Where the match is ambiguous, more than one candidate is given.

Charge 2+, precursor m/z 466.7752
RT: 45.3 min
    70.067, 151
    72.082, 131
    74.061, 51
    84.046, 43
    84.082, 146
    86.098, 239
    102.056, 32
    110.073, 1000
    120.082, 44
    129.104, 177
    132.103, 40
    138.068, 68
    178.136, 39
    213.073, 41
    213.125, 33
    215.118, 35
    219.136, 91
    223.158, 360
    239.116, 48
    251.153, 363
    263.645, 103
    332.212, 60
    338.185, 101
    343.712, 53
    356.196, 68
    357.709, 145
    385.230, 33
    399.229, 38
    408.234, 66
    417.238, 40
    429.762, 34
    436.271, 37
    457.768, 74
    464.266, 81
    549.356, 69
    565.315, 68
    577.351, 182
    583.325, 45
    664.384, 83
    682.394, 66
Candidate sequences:
1. HLVGGLHTV (0.99)
Mods: none
Molecular formula: C42H69N13O11
Precursor error: +12.7 ppm
Matched intensity: 76%
Backbone bonds with an ion: 6 of 8
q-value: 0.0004
Measured neutral mass: 931.536 Da
Order not fixed by the main ion series: H1-L2
Peak assignments: imm. H 110.07, b(2) 251.15, a(2) 223.16, imm. L/I 86.10, b(6) 577.35, b(7) 2+ 357.71, imm. V 72.08, y(3)-H2O 338.19, y(2) 219.14, y(7)-H2O 664.38, b(5) 464.27, precursor-H2O 2+ 457.77, a(6) 549.36, y(3) 356.20, y(6)-H2O 565.32, y(7) 682.39, b(8) 2+ 408.23, b(3)-H2O 332.21, imm. T 74.06, internal-HT 239.12, y(6) 583.33, b(8)-H2O 2+ 399.23, a(5) 436.27

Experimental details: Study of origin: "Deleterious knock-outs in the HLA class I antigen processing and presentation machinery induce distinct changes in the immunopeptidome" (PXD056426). Origin (species): Homo sapiens. Sample conditions: strain: HAP1; material: cultured cells; extract: HLA class I immunopeptides (W6/32 immunoprecipitation). Measurement was carried out with no protease digestion. Fragmentation was carried out by HCD, with Q Exactive HF as the instrument.